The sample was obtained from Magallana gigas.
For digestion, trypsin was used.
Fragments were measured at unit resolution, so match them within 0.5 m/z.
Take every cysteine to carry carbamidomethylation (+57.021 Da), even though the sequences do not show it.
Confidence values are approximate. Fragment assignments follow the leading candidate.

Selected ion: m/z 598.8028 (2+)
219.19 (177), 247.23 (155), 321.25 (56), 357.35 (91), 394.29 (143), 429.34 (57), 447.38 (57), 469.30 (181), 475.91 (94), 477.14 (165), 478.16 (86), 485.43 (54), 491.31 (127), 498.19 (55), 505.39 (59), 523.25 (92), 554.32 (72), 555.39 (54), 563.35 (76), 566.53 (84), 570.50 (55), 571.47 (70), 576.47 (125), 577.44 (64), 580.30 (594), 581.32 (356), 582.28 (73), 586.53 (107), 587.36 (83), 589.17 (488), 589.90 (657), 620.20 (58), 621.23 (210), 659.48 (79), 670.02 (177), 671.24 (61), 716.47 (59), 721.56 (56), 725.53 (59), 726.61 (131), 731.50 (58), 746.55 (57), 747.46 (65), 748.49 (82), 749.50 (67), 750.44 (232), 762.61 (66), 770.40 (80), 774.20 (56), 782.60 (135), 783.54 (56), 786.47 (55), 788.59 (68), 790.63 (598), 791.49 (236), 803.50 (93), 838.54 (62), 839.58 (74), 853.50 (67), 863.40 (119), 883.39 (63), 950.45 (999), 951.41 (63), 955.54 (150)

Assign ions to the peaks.
  394.29 y3 +SCK
  621.23 y5 +NL
  750.44 y6 +E
  863.40 y7 +L
  950.45 y8 +S
  475.91 y8++
  247.23 b2 +FV
  447.38 b4 +SL
  576.47 b5 +E
  803.50 b7 +NL
  429.34 b4-H2O
  786.47 b7-NH3
  219.19 a2
  589.90 prec-H2O++
  577.44 b5 M+1
  951.41 y8 M+1

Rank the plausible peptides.
FVSLENLSCK (confidence 0.99)

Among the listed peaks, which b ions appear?
b2, b4, b5 and b7.

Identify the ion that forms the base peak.
m/z 950.45 is due to y8, that is, the last 8 residues (SLENLSCK), charge 1+.

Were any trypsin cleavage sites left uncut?
No.